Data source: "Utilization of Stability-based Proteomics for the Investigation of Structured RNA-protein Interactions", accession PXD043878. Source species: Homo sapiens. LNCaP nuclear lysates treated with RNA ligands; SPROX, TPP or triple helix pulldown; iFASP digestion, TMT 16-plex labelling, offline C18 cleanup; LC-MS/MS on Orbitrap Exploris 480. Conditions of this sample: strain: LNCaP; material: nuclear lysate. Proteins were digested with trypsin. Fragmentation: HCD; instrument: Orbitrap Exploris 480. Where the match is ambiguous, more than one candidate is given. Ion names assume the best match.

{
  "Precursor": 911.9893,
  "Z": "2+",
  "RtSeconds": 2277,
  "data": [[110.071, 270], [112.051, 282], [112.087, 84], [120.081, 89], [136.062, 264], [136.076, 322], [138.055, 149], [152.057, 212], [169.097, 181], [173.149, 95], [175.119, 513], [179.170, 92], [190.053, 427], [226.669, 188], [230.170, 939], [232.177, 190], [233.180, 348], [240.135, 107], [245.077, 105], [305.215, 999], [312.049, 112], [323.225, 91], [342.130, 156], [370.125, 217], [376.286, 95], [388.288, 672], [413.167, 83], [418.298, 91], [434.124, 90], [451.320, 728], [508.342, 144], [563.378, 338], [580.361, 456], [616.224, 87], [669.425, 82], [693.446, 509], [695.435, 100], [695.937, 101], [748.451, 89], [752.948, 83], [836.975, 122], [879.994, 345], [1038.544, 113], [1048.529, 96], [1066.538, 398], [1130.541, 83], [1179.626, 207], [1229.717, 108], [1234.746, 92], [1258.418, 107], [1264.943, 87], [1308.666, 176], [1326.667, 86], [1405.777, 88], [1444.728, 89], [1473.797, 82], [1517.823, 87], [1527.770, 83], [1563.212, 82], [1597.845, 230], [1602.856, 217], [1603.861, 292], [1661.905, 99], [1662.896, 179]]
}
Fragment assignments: cleaved tag (305.22) | y1 (451.32) | y3 (693.45) | y2 (580.36) | b1 (190.05) | b6-CH4SO (1066.54) | precursor-CH4SO^2+ (879.99) | y4^2+ (563.38) | Y immonium (136.08) | b3-CH4SO (370.13) | b7-CH4SO (1179.63) | b8-CH4SO (1308.67) | y6^2+ iso1 (695.94) | y6^2+ (695.44) | b3 (434.12) | y7^2+ (752.95) | b6 (1130.54)
Candidate: (+42.01)-M(+15.99)EDYTK(+304.21)IEK(+304.21) (99%)
Molecular formula: C68[13C]14H133N13[15N]4O26S; Precursor mass error: -2.1 ppm; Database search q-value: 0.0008; Stretches of unproven order: Y4-T5